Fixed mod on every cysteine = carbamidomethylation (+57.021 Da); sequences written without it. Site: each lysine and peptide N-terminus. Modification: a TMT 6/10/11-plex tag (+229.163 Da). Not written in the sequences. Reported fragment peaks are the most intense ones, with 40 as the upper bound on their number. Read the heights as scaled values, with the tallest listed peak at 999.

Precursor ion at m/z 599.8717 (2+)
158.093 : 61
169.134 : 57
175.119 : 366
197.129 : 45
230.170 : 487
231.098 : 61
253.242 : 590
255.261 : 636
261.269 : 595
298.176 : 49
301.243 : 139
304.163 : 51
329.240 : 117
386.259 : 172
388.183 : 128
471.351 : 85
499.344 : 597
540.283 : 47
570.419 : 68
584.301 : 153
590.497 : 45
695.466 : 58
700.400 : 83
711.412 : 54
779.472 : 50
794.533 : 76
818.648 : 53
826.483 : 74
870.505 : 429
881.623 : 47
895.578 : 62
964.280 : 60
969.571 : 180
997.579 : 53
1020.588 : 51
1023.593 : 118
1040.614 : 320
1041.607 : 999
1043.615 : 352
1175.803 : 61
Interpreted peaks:
499.34  b(3)
230.17  tag ion
870.51  y(8)
175.12  y(1)
386.26  b(2)
584.30  y(5)-NH3
301.24  a(1)
388.18  y(3)-NH3
329.24  b(1)
471.35  a(3)
700.40  y(6)
794.53  b(6)
895.58  b(7)
158.09  y(1)-NH3
695.47  b(5)
304.16  y(2)
298.18  internal PVT
Suggested sequence: VGLVPVTER
Probability: 99%
Competing matches: none found
Precursor mass error: +0.4 ppm
Bonds covered: 7 of 8
Organism: Mytilus galloprovincialis

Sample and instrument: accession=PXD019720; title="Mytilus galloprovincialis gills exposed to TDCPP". This sample is of Mytilus galloprovincialis origin. Experimental condition: run type: fraction series; material: gills; mixed conditions: control, solvent control (acetone) and TDCPP 10 µg/L at 7 and 28 days; extract: high pH reversed-phase peptide fraction; fraction: fraction 5. The protein sample was treated with trypsin for digestion. Recorded on LTQ Orbitrap Elite.